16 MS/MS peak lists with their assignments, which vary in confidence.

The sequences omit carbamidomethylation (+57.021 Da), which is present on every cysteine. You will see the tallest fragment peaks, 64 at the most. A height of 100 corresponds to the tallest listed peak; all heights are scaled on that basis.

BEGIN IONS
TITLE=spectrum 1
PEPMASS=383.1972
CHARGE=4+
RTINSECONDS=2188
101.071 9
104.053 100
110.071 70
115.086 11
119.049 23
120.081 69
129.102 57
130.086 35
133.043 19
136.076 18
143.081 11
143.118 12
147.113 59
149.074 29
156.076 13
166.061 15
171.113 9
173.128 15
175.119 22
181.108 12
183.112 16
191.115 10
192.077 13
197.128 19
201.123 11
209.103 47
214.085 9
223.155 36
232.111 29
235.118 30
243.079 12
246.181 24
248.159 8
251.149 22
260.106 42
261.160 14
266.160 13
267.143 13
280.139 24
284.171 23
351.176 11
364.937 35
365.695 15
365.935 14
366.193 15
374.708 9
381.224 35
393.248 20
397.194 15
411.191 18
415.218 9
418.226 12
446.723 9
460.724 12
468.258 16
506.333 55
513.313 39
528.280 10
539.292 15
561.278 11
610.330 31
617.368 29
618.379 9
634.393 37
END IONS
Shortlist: {"AHAAQVT(-18.01)CVAASPHK": "fairly high, 85%", "something else": "very low, 15%"}
Source protein: Methylosome protein WDR77 (WDR77, Q9BQA1)
Neutral mass: 1528.760 Da
Explained peaks:
- 101.07: immonium Q
- 110.07: immonium H
- 129.10: y1-H2O
- 130.09: y1-NH3
- 133.04: immonium C(cam)
- 147.11: y1
- 181.11: a2
- 191.12: y3^2
- 209.10: b2
- 266.16: y2-H2O
- 267.14: y2-NH3
- 280.14: b3
- 284.17: y2
- 351.18: b4
- 381.22: y3
- 411.19: b8^2
- 460.72: b9^2
- 468.26: y4
- 539.29: y5
- 561.28: b6-NH3
- 610.33: y6

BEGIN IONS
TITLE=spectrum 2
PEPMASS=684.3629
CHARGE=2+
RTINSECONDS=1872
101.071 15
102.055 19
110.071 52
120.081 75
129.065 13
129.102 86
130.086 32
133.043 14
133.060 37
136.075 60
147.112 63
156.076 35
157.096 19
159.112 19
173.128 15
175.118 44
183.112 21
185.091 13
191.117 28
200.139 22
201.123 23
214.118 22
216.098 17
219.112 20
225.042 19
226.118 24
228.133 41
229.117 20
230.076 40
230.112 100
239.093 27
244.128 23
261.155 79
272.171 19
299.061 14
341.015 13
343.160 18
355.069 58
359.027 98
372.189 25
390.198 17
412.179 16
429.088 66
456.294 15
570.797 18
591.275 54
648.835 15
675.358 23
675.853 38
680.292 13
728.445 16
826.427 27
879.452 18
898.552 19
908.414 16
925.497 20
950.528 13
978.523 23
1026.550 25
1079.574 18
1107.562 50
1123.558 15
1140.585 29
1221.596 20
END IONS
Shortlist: no peptide assigned
Neutral mass: 1366.711 Da

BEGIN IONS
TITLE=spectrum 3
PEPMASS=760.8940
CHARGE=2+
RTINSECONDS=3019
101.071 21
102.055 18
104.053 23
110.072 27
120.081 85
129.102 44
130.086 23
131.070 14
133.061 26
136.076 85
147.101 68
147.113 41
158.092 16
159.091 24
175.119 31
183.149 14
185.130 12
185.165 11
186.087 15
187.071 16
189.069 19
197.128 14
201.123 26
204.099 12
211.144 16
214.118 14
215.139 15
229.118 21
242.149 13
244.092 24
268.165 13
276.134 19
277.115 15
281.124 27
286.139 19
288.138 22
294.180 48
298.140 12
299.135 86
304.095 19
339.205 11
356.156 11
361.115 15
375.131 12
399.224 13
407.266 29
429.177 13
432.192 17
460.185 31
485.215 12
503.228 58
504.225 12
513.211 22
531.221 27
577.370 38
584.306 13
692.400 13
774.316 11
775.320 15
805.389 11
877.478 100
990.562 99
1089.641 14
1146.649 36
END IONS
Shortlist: {"AN(+0.98)GMGVIGQDGLLFK": "high, 98%"}
Source protein: Exosome complex component RRP40 (EXOSC3, Q9NQT5)
Neutral mass: 1519.773 Da
Explained peaks:
- 101.07: immonium Q
- 104.05: immonium M
- 120.08: immonium F
- 129.10: y1-H2O
- 130.09: y1-NH3
- 147.11: y1
- 187.07: b2
- 244.09: b3
- 286.14: int(DGL)
- 288.14: int(MGV)
- 294.18: y2
- 304.10: int(N(+0.98)GM)
- 361.12: int(N(+0.98)GMG)
- 375.13: b4
- 399.22: int(DGLL)
- 407.27: y3
- 503.23: a6
- 513.21: b6-H2O
- 531.22: b6
- 577.37: y5
- 692.40: y6
- 877.48: y8
- 990.56: y9
- 1146.65: y11

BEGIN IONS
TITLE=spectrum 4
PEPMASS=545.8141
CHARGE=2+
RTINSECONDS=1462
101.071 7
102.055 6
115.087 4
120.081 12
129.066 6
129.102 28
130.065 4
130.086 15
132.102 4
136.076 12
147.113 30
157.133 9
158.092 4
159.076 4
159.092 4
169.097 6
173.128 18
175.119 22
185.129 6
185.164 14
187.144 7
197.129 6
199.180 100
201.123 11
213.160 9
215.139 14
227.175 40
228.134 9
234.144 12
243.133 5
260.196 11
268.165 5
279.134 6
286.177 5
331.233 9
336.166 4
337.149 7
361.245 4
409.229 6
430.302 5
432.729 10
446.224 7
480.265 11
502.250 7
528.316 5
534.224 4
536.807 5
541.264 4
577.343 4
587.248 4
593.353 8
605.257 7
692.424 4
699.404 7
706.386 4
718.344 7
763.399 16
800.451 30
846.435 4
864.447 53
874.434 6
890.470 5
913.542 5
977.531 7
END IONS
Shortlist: {"ILTGEM(+15.99)VAIK": "high, 99%"}
Source protein: Maternal embryonic leucine zipper kinase (MELK, Q14680)
Neutral mass: 1089.614 Da
Explained peaks:
- 102.06: immonium E
- 129.10: y1-H2O
- 130.09: y1-NH3
- 147.11: y1
- 157.13: int(AI-CO)
- 159.08: int(TG)
- 185.13: int(AI)
- 187.14: int(LT-CO)
- 197.13: int(LT-H2O)
- 199.18: a2
- 215.14: int(LT)
- 227.18: b2
- 260.20: y2
- 331.23: y3
- 430.30: y4
- 432.73: y8^2
- 480.27: y9-H2O^2
- 536.81: precursor-H2O^2
- 577.34: y5
- 699.40: y7-CH4SO
- 706.39: y6
- 763.40: y7
- 800.45: y8-CH4SO
- 846.44: y8-H2O
- 864.45: y8
- 977.53: y9

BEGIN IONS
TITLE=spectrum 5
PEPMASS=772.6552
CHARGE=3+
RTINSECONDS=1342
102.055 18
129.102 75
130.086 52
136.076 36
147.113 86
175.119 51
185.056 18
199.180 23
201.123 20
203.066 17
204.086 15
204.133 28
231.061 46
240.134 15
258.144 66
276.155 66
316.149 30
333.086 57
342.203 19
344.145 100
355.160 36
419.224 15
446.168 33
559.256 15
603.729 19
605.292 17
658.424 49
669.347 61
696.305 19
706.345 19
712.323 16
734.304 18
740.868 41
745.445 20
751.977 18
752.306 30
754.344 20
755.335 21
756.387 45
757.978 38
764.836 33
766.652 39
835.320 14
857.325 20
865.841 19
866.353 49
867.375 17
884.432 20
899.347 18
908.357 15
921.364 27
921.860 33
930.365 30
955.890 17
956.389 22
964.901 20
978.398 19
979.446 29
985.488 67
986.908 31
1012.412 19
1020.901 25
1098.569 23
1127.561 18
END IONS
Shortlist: {"DDIIENAPTTHTEEYSGEEK + a calcium ion in place of two protons (+37.947 Da) (site open)": "low, 40%", "something else": "low, 60%"}
Neutral mass: 2314.944 Da
Explained peaks:
- 102.06: immonium E
- 129.10: y1-H2O
- 130.09: y1-NH3
- 136.08: immonium Y
- 147.11: y1
- 203.07: a2
- 231.06: b2
- 258.14: y2-H2O
- 276.16: y2
- 316.15: a3
- 342.20: int(DII)
- 344.15: b3
- 766.65: precursor-H2O^3
- 921.36: y16-H2O^2
- 921.86: y16-NH3^2
- 930.37: y16^2
- 956.39: b17^2
- 978.40: y17-NH3^2
- 986.91: y17^2
- 1020.90: b18^2

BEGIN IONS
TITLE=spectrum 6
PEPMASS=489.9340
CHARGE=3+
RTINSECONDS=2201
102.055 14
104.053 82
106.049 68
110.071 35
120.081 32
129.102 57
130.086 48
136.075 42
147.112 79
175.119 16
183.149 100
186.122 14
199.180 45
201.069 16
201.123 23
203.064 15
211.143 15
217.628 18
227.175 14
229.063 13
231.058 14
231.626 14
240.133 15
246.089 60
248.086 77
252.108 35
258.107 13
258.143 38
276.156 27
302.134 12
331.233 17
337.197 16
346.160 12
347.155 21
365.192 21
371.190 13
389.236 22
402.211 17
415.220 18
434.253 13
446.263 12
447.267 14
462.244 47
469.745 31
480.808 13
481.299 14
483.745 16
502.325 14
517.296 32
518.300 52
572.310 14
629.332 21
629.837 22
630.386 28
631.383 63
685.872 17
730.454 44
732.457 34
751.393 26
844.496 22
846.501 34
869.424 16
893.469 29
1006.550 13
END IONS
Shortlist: {"PIGGHINNYLLEK": "high, 99%"}
Source protein: Unconventional myosin-Id (MYO1D, O94832)
Neutral mass: 1466.780 Da
Explained peaks:
- 102.06: immonium E
- 110.07: immonium H
- 129.10: y1-H2O
- 130.09: y1-NH3
- 136.08: immonium Y
- 147.11: y1
- 183.15: a2
- 211.14: b2
- 231.63: b5^2
- 252.11: int(GGH)
- 258.14: y2-H2O
- 276.16: y2
- 365.19: int(HIN)
- 389.24: y3
- 402.21: b8^2
- 434.25: a5
- 462.24: b5
- 483.75: b9^2
- 502.33: y4
- 572.31: y9^2
- 629.33: y11^2
- 629.84: y11^2+i
- 685.87: y12^2
- 893.47: y7
- 1006.55: y8

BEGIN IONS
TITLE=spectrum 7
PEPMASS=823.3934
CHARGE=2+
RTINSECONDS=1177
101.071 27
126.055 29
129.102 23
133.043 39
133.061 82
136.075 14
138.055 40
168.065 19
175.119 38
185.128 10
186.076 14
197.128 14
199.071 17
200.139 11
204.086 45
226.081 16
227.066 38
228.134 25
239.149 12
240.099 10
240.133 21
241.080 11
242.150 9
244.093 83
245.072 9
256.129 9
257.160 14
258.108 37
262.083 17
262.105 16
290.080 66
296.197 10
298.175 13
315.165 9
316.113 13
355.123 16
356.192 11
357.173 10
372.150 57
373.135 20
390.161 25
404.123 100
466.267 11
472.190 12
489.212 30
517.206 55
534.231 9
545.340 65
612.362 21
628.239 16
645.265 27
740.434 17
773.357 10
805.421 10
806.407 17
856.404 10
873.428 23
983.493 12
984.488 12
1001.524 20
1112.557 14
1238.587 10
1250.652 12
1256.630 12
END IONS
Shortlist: {"CENIQKPLSSVQEN": "high, 99%"}
Source protein: Kinesin-like protein KIF11 (KIF11, P52732)
Neutral mass: 1644.772 Da
Explained peaks:
- 101.07: immonium Q
- 133.04: a1
- 133.06: y1
- 200.14: int(NI-CO)
- 228.13: int(NI)
- 240.10: int(QE-H2O)
- 242.15: int(IQ)
- 244.09: y2-H2O
- 257.16: int(QK)
- 258.11: int(QE)
- 262.08: a2
- 262.11: y2
- 290.08: b2
- 298.18: int(PLS)
- 315.17: int(SVQ)
- 356.19: int(NIQ)
- 357.17: int(ENI)
- 372.15: y3-H2O
- 373.14: y3-NH3
- 390.16: y3
- 404.12: b3
- 489.21: a4
- 517.21: b4
- 628.24: b5-NH3
- 645.27: b5
- 773.36: b6
- 856.40: y8-NH3
- 873.43: y8
- 983.49: b8
- 984.49: b8+i
- 1001.52: y9
- 1112.56: y10-NH3
- 1256.63: b11

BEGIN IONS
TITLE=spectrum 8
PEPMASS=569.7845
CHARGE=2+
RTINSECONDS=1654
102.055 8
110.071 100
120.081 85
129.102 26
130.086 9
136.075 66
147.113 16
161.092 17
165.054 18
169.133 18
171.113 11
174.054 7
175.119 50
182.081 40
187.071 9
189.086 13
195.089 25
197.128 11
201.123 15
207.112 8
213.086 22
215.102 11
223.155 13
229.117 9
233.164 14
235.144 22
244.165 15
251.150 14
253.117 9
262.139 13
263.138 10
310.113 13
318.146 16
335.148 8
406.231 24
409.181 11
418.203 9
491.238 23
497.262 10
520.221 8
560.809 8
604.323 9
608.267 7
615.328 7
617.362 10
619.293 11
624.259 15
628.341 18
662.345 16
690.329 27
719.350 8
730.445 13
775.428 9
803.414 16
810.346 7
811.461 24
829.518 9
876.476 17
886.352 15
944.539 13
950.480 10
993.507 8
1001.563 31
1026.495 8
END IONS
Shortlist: {"TSFLAVEEDK": "high, 99%"}
Source protein: Calcium homeostasis endoplasmic reticulum protein (CHERP, Q8IWX8)
Neutral mass: 1137.554 Da
Explained peaks:
- 102.06: immonium E
- 120.08: immonium F
- 129.10: y1-H2O
- 130.09: y1-NH3
- 147.11: y1
- 161.09: a2
- 189.09: b2
- 262.14: y2
- 318.15: b3-H2O
- 520.22: y4
- 619.29: y5
- 690.33: y6
- 803.41: y7
- 950.48: y8

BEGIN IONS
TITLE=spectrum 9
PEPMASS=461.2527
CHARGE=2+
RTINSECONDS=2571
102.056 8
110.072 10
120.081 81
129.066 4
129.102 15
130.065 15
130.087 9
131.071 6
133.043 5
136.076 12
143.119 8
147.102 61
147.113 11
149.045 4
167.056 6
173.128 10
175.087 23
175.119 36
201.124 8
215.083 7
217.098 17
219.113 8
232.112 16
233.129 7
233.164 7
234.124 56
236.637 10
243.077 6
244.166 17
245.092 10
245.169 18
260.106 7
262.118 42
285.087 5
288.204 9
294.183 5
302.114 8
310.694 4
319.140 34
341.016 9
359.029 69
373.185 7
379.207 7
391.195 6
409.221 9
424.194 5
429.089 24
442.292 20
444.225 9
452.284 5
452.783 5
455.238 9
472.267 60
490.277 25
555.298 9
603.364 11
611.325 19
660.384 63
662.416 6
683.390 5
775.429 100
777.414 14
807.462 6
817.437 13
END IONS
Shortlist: {"NFGIW(+15.99)LR": "fairly high, 90%"}
Source protein: Large ribosomal subunit protein eL20 (RPL18A, Q02543)
Neutral mass: 920.491 Da
Explained peaks:
- 120.08: immonium F
- 175.12: y1
- 234.12: a2
- 245.09: b2-NH3
- 262.12: b2
- 288.20: y2
- 302.11: b3-NH3
- 319.14: b3
- 373.19: int(GIW(+15.99))
- 472.27: y3-H2O
- 490.28: y3
- 603.36: y4
- 660.38: y5

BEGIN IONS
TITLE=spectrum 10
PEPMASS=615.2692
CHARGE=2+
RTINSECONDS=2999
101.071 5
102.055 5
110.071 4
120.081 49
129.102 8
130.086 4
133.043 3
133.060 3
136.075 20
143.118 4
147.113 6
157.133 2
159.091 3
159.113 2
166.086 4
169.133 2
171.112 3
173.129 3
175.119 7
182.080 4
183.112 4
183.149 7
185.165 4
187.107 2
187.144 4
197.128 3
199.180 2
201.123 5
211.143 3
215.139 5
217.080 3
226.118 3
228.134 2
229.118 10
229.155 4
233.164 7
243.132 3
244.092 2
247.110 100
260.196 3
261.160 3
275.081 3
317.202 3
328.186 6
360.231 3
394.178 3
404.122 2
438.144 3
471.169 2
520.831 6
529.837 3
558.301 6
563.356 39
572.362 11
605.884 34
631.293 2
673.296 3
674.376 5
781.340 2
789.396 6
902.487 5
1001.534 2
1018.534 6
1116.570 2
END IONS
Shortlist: {"LGVENCYFPM": "low, 40%", "something else": "low, 60%"}
Neutral mass: 1228.524 Da
Explained peaks:
- 102.06: immonium E
- 120.08: immonium F
- 133.04: immonium C(cam)
- 136.08: immonium Y
- 143.12: a2
- 171.11: b2
- 247.11: y2
- 394.18: y3
- 404.12: int(ENC)
- 438.14: int(NCY)
- 471.17: int(CYF)
- 673.30: b6

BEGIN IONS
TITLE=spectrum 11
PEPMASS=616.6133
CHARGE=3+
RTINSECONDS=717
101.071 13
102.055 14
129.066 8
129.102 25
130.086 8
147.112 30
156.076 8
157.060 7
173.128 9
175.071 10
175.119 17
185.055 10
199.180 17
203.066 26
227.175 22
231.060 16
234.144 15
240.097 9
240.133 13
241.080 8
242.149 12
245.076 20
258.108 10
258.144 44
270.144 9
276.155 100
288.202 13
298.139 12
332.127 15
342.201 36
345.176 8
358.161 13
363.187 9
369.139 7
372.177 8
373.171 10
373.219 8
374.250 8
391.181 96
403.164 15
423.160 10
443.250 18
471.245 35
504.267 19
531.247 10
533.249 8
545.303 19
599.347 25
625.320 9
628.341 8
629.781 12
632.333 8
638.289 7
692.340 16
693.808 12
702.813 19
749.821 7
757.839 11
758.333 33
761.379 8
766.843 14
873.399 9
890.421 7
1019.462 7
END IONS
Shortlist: {"N(+0.98)SLQEQQEEEEEARK": "high, 98%"}
Source protein: Myosin-10 (MYH10, P35580)
Neutral mass: 1846.818 Da
Explained peaks:
- 101.07: immonium Q
- 102.06: immonium E
- 129.10: y1-H2O
- 130.09: y1-NH3
- 147.11: y1
- 175.07: a2
- 185.06: b2-H2O
- 203.07: b2
- 298.14: b3-H2O
- 374.25: y3
- 629.78: y10-NH3^2
- 632.33: y5
- 638.29: y10^2
- 693.81: y11-H2O^2
- 702.81: y11^2
- 757.84: y12-H2O^2
- 758.33: y12-NH3^2
- 761.38: y6
- 766.84: y12^2
- 873.40: y7-NH3
- 890.42: y7
- 1019.46: y8

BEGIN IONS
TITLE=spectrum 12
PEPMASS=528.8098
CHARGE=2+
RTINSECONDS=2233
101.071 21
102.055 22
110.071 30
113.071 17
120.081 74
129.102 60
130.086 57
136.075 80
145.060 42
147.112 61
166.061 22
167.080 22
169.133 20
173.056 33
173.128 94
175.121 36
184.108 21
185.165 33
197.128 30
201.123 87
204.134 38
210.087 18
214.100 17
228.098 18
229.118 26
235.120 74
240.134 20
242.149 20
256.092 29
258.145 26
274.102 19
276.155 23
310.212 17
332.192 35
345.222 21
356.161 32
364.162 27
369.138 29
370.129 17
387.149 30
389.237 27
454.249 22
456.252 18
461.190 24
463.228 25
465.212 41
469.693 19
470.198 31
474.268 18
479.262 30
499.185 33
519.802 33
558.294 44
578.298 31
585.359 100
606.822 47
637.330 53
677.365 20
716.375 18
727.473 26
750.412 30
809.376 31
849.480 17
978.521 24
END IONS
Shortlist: {"QMLVPVIEK": "high, 98%"}
Source protein: WD repeat-containing protein 3 (WDR3, Q9UNX4)
Neutral mass: 1055.605 Da
Explained peaks:
- 101.07: a1
- 102.06: immonium E
- 129.10: y1-H2O
- 130.09: y1-NH3
- 147.11: y1
- 258.15: y2-H2O
- 276.16: y2
- 356.16: b3-NH3
- 389.24: y3
- 454.25: b4-H2O
- 519.80: precursor-H2O^2
- 585.36: y5

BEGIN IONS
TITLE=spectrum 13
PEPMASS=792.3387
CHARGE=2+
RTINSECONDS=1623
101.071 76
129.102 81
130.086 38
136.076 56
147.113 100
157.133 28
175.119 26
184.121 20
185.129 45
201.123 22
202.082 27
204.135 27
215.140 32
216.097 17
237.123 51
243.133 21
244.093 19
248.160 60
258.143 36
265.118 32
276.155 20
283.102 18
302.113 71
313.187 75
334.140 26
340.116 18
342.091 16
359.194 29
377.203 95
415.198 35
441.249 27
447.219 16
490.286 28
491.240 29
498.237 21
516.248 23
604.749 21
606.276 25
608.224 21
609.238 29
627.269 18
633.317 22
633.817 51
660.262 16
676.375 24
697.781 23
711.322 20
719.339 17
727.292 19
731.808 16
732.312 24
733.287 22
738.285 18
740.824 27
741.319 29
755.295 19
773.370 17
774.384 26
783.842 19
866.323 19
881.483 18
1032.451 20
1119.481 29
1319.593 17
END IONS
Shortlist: {"IAQLEEQLDNETK plus an iron(III) ion in place of three protons (+52.911 Da), site not determined": "fairly high, 90%"}
Source protein: Myosin-9 (MYH9, P35579)
Neutral mass: 1582.663 Da
Explained peaks:
- 101.07: immonium Q
- 129.10: y1-H2O
- 130.09: y1-NH3
- 147.11: y1
- 157.13: a2
- 185.13: b2
- 248.16: y2
- 313.19: b3
- 359.19: y3-H2O
- 377.20: y3
- 606.28: y5
- 608.22: b5
- 727.29: y12-NH3^2

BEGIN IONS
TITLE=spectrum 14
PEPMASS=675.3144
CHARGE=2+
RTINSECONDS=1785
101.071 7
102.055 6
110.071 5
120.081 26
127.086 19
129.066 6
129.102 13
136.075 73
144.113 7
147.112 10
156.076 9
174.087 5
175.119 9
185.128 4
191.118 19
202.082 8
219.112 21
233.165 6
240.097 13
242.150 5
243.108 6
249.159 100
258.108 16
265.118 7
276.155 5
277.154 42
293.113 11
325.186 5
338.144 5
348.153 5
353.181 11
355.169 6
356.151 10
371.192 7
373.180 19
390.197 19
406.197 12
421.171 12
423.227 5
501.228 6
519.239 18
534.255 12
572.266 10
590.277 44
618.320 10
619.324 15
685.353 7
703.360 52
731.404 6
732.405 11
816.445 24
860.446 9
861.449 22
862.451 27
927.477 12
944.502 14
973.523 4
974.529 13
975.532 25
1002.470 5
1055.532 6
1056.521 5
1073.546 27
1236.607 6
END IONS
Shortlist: {"FAESTEISELSH": "fairly high, 85%", "something else": "very low, 15%"}
Source protein: Thioredoxin domain-containing protein 12 (TXNDC12, O95881)
Neutral mass: 1348.614 Da
Explained peaks:
- 102.06: immonium E
- 110.07: immonium H
- 120.08: immonium F
- 156.08: y1
- 191.12: a2
- 219.11: b2
- 243.11: y2
- 348.15: b3
- 572.27: y5
- 685.35: y6
- 1002.47: y9

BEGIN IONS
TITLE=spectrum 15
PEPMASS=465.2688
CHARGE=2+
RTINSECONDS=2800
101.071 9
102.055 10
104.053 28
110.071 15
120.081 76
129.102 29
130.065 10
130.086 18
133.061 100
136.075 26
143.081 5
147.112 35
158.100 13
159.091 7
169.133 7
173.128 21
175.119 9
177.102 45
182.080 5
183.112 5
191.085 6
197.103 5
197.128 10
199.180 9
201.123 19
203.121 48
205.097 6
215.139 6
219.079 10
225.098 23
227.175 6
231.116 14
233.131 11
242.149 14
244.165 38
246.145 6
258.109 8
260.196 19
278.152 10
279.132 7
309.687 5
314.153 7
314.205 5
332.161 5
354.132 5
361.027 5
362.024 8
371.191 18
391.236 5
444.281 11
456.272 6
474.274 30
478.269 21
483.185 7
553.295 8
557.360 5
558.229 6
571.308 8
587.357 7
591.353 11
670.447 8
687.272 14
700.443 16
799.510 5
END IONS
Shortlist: {"TVLQELIN": "fairly high, 95%"}
Source protein: Kinesin-like protein KIF11 (KIF11, P52732)
Neutral mass: 928.523 Da
Explained peaks:
- 101.07: immonium Q
- 102.06: immonium E
- 133.06: y1
- 173.13: a2
- 183.11: b2-H2O
- 201.12: b2
- 246.15: y2
- 314.21: b3
- 553.30: b5-H2O
- 571.31: b5

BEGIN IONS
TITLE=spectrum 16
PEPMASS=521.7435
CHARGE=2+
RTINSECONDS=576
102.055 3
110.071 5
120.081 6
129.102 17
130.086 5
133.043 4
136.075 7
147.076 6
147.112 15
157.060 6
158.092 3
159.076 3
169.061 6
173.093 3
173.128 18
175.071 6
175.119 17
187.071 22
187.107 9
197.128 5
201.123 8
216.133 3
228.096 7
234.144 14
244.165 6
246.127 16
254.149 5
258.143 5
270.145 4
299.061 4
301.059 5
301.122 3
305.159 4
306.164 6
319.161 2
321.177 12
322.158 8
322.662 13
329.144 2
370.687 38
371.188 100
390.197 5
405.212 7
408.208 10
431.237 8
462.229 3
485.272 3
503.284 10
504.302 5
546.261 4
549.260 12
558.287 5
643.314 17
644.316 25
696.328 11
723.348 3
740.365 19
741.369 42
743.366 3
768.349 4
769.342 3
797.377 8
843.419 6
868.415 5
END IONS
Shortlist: {"SSATFSTGER": "fairly high, 90%"}
Source protein: Exosome complex component RRP41 (EXOSC4, Q9NPD3)
Neutral mass: 1041.472 Da
Explained peaks:
- 102.06: immonium E
- 120.08: immonium F
- 147.08: a2
- 157.06: b2-H2O
- 158.09: y1-NH3
- 175.07: b2
- 175.12: y1
- 228.10: b3-H2O
- 329.14: b4-H2O
- 462.23: y4
- 549.26: y5
- 696.33: y6
- 797.38: y7
- 868.42: y8

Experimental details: Sample from Homo sapiens. Sample details: strain: HEK293T; material: cell lysate; extract: anti-FLAG immunoprecipitate, 3×FLAG peptide eluate; time: 48 h after transfection. Proteins were digested with trypsin. Acquisition details: instrument Q Exactive HF, fragmentation HCD.